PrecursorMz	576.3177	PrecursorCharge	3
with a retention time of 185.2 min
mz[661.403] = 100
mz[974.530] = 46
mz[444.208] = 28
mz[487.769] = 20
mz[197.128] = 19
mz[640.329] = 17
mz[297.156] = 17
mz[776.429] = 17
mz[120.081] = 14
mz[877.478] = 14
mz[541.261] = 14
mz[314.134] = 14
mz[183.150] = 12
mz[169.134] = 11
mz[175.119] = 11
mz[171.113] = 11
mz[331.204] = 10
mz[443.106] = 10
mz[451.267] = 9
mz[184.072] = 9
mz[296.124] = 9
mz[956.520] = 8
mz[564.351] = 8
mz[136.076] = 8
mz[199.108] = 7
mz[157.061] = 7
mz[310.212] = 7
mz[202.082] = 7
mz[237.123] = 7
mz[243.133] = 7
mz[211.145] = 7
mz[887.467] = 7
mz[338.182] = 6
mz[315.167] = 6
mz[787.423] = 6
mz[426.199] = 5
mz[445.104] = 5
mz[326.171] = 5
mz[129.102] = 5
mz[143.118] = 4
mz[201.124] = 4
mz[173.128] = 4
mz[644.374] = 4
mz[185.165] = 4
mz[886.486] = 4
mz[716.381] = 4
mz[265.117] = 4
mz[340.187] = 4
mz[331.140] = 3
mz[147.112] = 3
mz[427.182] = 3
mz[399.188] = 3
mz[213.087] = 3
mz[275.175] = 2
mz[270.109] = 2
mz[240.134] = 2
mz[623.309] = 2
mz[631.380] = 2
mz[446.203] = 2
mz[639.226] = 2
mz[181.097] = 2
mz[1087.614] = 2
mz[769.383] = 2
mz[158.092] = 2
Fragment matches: 136.076 = imm. Y; 158.092 = y1-17; 169.134 = int(PV-28); 171.113 = int(PT-28); 173.128 = int(SL-28); 175.119 = y1; 181.097 = int(PT-18); 183.150 = int(IP-28); 184.072 = b2-18; 197.128 = int(PV); 199.108 = int(PT); 201.124 = int(SL); 202.082 = b2; 211.145 = int(IP); 213.087 = int(DP); 243.133 = int(LE); 296.124 = int(PTD-18); 297.156 = b3-18; 310.212 = int(PVI); 314.134 = int(PTD); 315.167 = b3; 326.171 = int(EPV); 331.204 = y5^2+; 338.182 = y2; 340.187 = int(LEP); 426.199 = b4-18; 444.208 = b4; 451.267 = y3; 487.769 = y8^2+; 541.261 = b5; 564.351 = y4; 640.329 = b6; 644.374 = y5-17; 661.403 = y5; 776.429 = y6; 877.478 = y7; 956.520 = y8-18; 974.530 = y8; 1087.614 = y9
Interpretation: [+57.0215]-GSLEPVIPTDPLIYR
Certainty: moderate
Measured neutral mass: 1725.931 Da

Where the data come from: Experimental condition: organism: Synechococcus; treatment: cyanophage infection. The digest was prepared with trypsin. How were the spectra acquired? On Q Exactive, using HCD.